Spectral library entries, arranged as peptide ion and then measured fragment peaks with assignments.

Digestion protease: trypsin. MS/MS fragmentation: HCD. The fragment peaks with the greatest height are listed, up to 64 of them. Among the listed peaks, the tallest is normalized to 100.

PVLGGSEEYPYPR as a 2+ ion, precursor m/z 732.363
110.072 | 65
115.087 | 28
120.081 | 55
129.067 | 16
129.103 | 86
130.087 | 34
136.076 | 79 (imm(Y))
143.082 | 23
143.119 | 19
147.113 | 59
155.082 | 17
159.093 | 17
169.134 | 100 (a2)
171.113 | 27
173.129 | 37
175.120 | 95 (y1)
183.150 | 35
186.088 | 18
197.129 | 74 (b2)
201.124 | 61
204.136 | 20
207.113 | 17
211.145 | 21
216.099 | 28
221.130 | 49
228.135 | 17 (internal LGG)
229.119 | 22
240.136 | 16
254.150 | 27
258.147 | 17
272.167 | 18
285.120 | 28
303.133 | 17
419.731 | 16
516.785 | 38
532.288 | 21 (y4)
545.297 | 19
566.279 | 28
600.813 | 34
695.352 | 17 (y5)
701.403 | 38
716.376 | 20
734.381 | 43
781.367 | 22
831.408 | 16
838.460 | 16
863.429 | 22
869.400 | 26
870.474 | 25
895.415 | 41
934.469 | 28
935.503 | 55
947.526 | 27
969.451 | 30
982.481 | 41
1032.560 | 32
1046.582 | 19
1047.545 | 23
1089.586 | 49
1097.507 | 47 (y9)
1102.564 | 28
1154.514 | 52 (y10)
1217.631 | 17
1267.600 | 67 (y11)
Assignment confidence: 0.99

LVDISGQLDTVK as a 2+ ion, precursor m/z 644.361
110.072 | 19
120.081 | 34
129.066 | 13
129.103 | 49 (y1-H2O)
130.087 | 18 (y1-NH3)
136.076 | 27
143.119 | 15
147.114 | 40 (y1)
159.093 | 15
159.114 | 15
171.113 | 26
173.129 | 15
175.120 | 33
183.150 | 10
185.093 | 10
185.166 | 100 (a2)
186.124 | 10
187.072 | 13
191.086 | 11
197.129 | 11
199.181 | 23
201.124 | 37
204.135 | 36
210.088 | 11
211.145 | 9
213.161 | 35 (b2)
229.121 | 9
234.147 | 9
240.100 | 14
273.120 | 9 (internal SGQ)
274.123 | 9
298.179 | 13
300.157 | 12
303.205 | 16
315.132 | 11
328.188 | 45 (b3)
347.232 | 11 (y3)
373.193 | 26
374.243 | 16
381.215 | 9
401.185 | 12
462.264 | 10
485.286 | 15
501.231 | 9
560.326 | 11
564.279 | 20
646.349 | 11
661.370 | 21
689.382 | 13
699.390 | 33
705.385 | 10
730.433 | 12
760.421 | 20 (y7)
776.408 | 32
792.412 | 23
847.453 | 56 (y8)
863.428 | 40
918.484 | 10
960.540 | 13 (y9)
974.481 | 9
1060.549 | 10
1061.553 | 13
1075.567 | 46 (y10)
1177.568 | 12
Assignment confidence: 0.99

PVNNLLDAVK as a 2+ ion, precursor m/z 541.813
110.072 | 18
120.081 | 33
129.066 | 6
129.103 | 47 (y1-H2O)
130.087 | 25 (y1-NH3)
133.061 | 5
134.045 | 8
136.076 | 49
143.119 | 16
147.113 | 49 (y1)
157.134 | 5
159.077 | 5
159.092 | 7
169.134 | 100 (a2)
171.113 | 7
173.129 | 5
175.120 | 14
187.145 | 18
197.129 | 36 (b2)
199.109 | 5
201.123 | 8
213.088 | 16
215.140 | 28
229.094 | 10
237.135 | 5
243.135 | 5
246.183 | 7 (y2)
247.129 | 6
260.198 | 11
284.125 | 75
300.157 | 6 (internal LDA)
303.178 | 21
311.173 | 9 (b3)
317.220 | 13 (y3)
331.235 | 26
342.177 | 13 (internal NNL)
369.215 | 25
397.211 | 25
415.220 | 6 (y4-NH3)
425.214 | 7 (b4)
432.247 | 12 (y4)
446.261 | 9
525.308 | 5
531.295 | 7
538.310 | 5
545.332 | 11 (y5)
591.290 | 5
617.304 | 7
641.330 | 5
658.418 | 7 (y6)
662.329 | 9
674.316 | 17
678.360 | 7
679.360 | 9
749.391 | 5 (b7-NH3)
766.411 | 8 (b7)
772.460 | 9 (y7)
809.387 | 7
836.433 | 10
837.396 | 38
855.455 | 5
869.479 | 7 (y8-NH3)
886.503 | 40 (y8)
985.571 | 17 (y9)
Assignment confidence: 0.99